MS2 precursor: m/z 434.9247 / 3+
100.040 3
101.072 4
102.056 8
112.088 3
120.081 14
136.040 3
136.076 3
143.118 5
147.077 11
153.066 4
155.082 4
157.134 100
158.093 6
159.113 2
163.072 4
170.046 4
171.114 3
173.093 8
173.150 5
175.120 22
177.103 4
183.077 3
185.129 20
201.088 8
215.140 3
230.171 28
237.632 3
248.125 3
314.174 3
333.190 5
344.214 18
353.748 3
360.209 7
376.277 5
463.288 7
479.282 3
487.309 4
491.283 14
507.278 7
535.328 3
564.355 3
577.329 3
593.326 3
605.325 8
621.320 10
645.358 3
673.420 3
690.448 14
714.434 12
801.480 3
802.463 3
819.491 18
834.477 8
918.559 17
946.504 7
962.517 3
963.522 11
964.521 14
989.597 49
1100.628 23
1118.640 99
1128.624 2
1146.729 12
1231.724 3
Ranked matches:
#1 AIEAVEK(+229.16)SAR (99%)
Molecular formula: C53[13C]4H100N15[15N]O18
Share of listed intensity explained: 66%
Bonds covered: 8 of 9
Organism: Cupriavidus necator
Stretches of unproven order: S8-A9
Peak annotations: y1 (175.120); y3 (333.190); y4 (690.448); y5 (819.491); y6 (918.559); y7 (989.597); y8 (1118.640); y9 (1231.724); b2 (185.129); b3 (314.174); y1-NH3 (158.093); y4-NH3 (673.420); y5-H2O (801.480); y5-NH3 (802.463); y8-H2O (1100.628); a2 (157.134); int. AV-CO (143.118); int. AV (171.114); int. EA-CO (173.093); int. EA-H2O (183.077); int. EA (201.088); int. EK(+229.16) (487.309); immonium E (102.056); immonium R-NH3 (112.088); tag ion (230.171)

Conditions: Organism: Cupriavidus necator H16. Recorded for this sample: strain: H16; material: cells. Protease: trypsin. Recorded on Q Exactive. These are deconvoluted peaks, so an ion of higher charge, the precursor included, can appear at its 1+ m/z.